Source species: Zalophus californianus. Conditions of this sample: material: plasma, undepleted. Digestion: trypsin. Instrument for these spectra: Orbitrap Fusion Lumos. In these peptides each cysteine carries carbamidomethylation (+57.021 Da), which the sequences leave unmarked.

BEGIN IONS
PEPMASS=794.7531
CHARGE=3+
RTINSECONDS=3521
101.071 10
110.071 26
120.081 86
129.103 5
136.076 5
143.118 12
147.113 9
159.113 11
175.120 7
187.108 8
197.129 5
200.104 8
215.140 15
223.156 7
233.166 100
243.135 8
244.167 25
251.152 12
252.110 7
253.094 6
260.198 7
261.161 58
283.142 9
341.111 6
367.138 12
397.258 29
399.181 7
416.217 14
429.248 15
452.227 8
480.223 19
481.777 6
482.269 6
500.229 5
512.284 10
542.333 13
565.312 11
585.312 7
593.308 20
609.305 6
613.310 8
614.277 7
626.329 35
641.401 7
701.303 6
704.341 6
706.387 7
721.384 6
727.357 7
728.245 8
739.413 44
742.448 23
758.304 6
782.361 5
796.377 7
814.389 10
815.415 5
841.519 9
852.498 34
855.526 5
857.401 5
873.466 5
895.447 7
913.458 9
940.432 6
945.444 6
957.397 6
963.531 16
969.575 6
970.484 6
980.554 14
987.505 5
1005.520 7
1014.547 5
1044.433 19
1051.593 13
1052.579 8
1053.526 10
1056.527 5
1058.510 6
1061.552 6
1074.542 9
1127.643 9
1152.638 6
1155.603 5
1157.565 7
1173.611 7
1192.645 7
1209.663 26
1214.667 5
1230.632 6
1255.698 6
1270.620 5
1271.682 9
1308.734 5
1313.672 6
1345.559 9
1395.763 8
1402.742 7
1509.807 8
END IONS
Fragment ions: y1 at 147.113, y2 at 260.198, y3 at 397.258, y4 at 512.284, y5 at 626.329, y6 at 739.413, y7 at 852.498, y8 at 980.554, y9 at 1051.593, y10 at 1152.638, y11 at 1209.663, y12 at 1308.734, y13 at 1395.763, y14 at 1509.807, y19^2 at 1061.552, b2 at 261.161, b7 at 873.466, b8 at 987.505, b9 at 1074.542, b10 at 1173.611, b11 at 1230.632, y1-18 at 129.103, y5-17 at 609.305, y8-17 at 963.531, y8-18^2 at 481.777, y8-17^2 at 482.269, y11-17 at 1192.645, b8-17 at 970.484, b9-18 at 1056.527, b10-18 at 1155.603, b12-18 at 1313.672, b19-17^2 at 1053.526, a2 at 233.166, int SV-28 at 159.113, int SV at 187.108, int LT-18 at 197.129, int AQ at 200.104, int LT at 215.140, int HI-28 at 223.156, int HI at 251.152, int HN at 252.110, int DH at 253.094, int NDH at 367.138, int NFH at 399.181, int INDH at 480.223, int TNFH at 500.229, imm Q at 101.071, imm H at 110.071, imm F at 120.081
Sequence: LFLTNFHNSVGTAQLINDHIK
Estimated probability: 99%
Alternative assignments: none
Molecular formula: C108H168N30O31; Calculated monoisotopic mass: 2381.2492 Da; Share of listed intensity explained: 63%; Cleavages seen: 15 of 20; From protein: Kallistatin (SERPINA4, A0A6J2B954); Protein's organism: Zalophus californianus; Measured neutral mass: 2381.237 Da